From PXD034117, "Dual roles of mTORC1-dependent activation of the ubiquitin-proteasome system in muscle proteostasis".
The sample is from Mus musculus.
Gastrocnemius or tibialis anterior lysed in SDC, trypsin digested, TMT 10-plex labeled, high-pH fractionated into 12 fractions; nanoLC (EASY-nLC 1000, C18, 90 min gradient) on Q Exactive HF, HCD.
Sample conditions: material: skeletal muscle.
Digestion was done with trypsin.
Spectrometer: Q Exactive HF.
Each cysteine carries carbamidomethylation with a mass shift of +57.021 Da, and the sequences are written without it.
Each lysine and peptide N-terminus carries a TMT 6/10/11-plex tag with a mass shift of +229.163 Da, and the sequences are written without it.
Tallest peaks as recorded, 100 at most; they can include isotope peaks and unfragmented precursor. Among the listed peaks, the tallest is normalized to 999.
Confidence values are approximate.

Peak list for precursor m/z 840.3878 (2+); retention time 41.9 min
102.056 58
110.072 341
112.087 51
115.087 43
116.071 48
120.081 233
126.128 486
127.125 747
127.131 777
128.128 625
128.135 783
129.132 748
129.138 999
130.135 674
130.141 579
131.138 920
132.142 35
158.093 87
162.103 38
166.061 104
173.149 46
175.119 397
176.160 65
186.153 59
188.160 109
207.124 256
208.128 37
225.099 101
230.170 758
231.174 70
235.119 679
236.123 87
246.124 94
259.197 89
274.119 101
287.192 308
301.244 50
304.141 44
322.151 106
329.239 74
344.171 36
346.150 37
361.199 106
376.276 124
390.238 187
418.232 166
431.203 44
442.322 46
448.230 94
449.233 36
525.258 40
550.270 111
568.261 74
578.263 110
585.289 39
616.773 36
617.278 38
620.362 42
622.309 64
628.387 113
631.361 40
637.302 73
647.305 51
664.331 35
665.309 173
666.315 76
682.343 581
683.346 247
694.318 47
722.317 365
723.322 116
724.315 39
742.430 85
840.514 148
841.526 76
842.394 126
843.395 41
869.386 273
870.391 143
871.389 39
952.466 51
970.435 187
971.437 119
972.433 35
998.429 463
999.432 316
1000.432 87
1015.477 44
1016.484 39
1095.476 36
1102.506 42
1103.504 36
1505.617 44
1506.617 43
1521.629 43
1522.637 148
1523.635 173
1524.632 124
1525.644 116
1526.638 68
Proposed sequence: GMCSGFEPHSWR
Confidence: 99%
Lower-ranked matches: nothing close
Mods: only the fixed ones
Chemical formula: C70[13C]4H107N20[15N]O20S2
Precursor error: +3.8 ppm
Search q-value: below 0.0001
From protein: LIM and cysteine-rich domains protein 1 (Lmcd1, Q8VEE1)
Protein's organism: Mus musculus
Order not shown by the fragments: none
Annotation: 175.119 is y1 | 361.199 is y2 | 448.230 is y3 | 585.289 is y4 | 682.343 is y5 | 1015.477 is y8 | 1102.506 is y9 | 287.192 is b1 | 418.232 is b2 | 578.263 is b3 | 722.317 is b5 | 869.386 is b6 | 998.429 is b7 | 1095.476 is b8 | 616.773 is b9^2+ | 158.093 is y1-17 | 344.171 is y2-17 | 431.203 is y3-17 | 568.261 is y4-17 | 664.331 is y5-18 | 665.309 is y5-17 | 259.197 is a1 | 390.238 is a2 | 550.270 is a3 | 694.318 is a5 | 970.435 is a7 | 207.124 is internal-PH-28 | 225.099 is internal-HS | 235.119 is internal-PH | 246.124 is internal-SW-28 | 274.119 is internal-SW | 304.141 is internal-PHS-18 | 322.151 is internal-PHS | 102.056 is Imm-E | 110.072 is Imm-H | 112.087 is Imm-R-17 | 120.081 is Imm-F | 230.170 is tag ion | 126.128 is tag reporter | 127.125 is tag reporter | 127.131 is tag reporter | 128.128 is tag reporter | 128.135 is tag reporter | 129.132 is tag reporter | 129.138 is tag reporter | 130.135 is tag reporter | 130.141 is tag reporter | 131.138 is tag reporter | 132.142 is tag reporter isotope | 208.128 is internal-PH-28 isotope | 231.174 is tag ion isotope | 236.123 is internal-PH isotope | 449.233 is y3 isotope | 617.278 is b9^2+ isotope | 666.315 is y5-17 isotope | 683.346 is y5 isotope | 723.322 is b5 isotope | 870.391 is b6 isotope | 871.389 is b6 2nd isotope | 971.437 is a7 isotope | 972.433 is a7 2nd isotope | 999.432 is b7 isotope | 1000.432 is b7 2nd isotope | 1016.484 is y8 isotope | 1103.504 is y9 isotope